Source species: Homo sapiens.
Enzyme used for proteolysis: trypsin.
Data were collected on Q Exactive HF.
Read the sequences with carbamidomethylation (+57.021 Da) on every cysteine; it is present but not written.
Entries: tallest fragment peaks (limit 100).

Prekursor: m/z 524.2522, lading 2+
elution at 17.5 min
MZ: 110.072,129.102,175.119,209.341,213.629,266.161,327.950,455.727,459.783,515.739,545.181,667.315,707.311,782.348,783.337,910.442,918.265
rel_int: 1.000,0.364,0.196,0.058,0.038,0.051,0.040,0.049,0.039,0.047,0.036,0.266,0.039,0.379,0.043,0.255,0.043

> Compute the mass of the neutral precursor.
The calculation (m/z − 1.00728) × 2 returns 1046.490 Da.

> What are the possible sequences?
HKDSNYQR
How sure: 0.99

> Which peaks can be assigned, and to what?
175.12 is y1, 667.32 is y5, 782.35 is y6, 910.44 is y7, 455.73 is y7(2+), 266.16 is b2, 515.74 is precursor-17(2+), 110.07 is Imm-H

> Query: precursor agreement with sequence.
By calculation the m/z is 524.2520, which means an error of +0.5 ppm.